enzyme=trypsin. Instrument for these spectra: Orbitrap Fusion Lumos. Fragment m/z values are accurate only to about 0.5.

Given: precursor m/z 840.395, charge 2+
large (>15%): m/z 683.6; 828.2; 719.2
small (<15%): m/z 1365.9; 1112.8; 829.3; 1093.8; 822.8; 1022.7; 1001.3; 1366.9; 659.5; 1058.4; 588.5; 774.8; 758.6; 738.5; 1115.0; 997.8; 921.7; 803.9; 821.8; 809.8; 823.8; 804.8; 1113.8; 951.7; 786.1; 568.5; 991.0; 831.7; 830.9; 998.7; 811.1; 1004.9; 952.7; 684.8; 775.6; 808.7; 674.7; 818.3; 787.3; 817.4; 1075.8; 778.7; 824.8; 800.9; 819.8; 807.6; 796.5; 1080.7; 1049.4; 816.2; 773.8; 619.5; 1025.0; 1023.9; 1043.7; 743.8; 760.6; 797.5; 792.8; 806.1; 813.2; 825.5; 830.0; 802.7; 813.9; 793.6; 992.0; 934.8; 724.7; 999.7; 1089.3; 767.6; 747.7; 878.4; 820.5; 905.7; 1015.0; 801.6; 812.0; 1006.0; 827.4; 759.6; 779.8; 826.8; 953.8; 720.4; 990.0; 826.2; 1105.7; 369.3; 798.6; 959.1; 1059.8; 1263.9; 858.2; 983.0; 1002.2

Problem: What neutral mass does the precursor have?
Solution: 1678.775 Da, found by subtracting 1.00728 from the m/z and multiplying the difference by 2.

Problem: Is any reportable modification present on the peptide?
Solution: None to report.

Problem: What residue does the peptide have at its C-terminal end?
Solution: K, lysine.

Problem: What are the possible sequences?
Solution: GWAPGVDYSQWTANK
Probability correct: 95%

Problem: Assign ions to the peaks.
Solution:
mz,ion
683.6,b7 or y12^2+
719.2,y13^2+
1365.9,y12
1112.8,y9
1366.9,y12 isotope
997.8,y8
1113.8,y9 isotope
568.5,b6
998.7,y8 isotope
619.5,y5
1043.7,b10-H2O

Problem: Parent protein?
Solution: Phytocyanin domain-containing protein (SELMODRAFT_443452, D8S1K8), residues 139 to 153; the same sequence is also encoded elsewhere (other genes: 1).

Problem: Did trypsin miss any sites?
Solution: None.

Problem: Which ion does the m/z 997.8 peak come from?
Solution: m/z 997.8 is y8: the last 8 residues (YSQWTANK), charge 1+.

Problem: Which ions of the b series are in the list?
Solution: b6.